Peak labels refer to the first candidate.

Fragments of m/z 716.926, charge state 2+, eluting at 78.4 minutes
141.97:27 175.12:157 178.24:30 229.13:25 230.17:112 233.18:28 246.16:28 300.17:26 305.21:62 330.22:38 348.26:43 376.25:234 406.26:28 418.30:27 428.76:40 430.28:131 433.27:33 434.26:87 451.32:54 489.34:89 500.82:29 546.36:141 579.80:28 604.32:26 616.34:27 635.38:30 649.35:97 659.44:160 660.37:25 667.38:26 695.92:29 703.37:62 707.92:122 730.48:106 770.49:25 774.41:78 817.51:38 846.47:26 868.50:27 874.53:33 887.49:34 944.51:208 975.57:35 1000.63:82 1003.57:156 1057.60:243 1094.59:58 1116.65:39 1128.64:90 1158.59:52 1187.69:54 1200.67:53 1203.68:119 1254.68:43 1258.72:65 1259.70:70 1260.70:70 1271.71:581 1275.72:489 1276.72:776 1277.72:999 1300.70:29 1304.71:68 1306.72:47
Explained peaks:
175.12,y1
229.13,y2-17
246.16,y2
300.17,y3-17
305.21,tag ion
348.26,a1
376.25,b1
430.28,y4
489.34,b2
546.36,b3
616.34,y6
659.44,b4
703.37,y7
707.92,parent-18^2
730.48,b5
774.41,y8
817.51,b6
874.53,b7
887.49,y9
944.51,y10
975.57,a8
1003.57,b8
1057.60,y11
1116.65,b9
1187.69,b10
Candidates:
- (tmtpro)-ALGLASGELAAR (prob. 0.99)
Monoisotopic mass: 1431.8370 Da
Cleavages seen: 11 of 11
Protein: Immunity-related GTPase family Q protein (IRGQ, Q8WZA9)
Residues: 533-544
Organism: Homo sapiens
Neutral mass: 1431.837 Da
Order not shown by the fragments: none

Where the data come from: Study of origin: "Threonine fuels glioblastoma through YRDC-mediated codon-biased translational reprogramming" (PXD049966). organism=Homo sapiens. Experimental condition: strain: GSC456; material: glioblastoma stem cells; health: glioblastoma; fraction: 04. Peptides were generated by digestion with trypsin. Spectra were acquired by HCD fragmentation; the instrument was Orbitrap Fusion Lumos.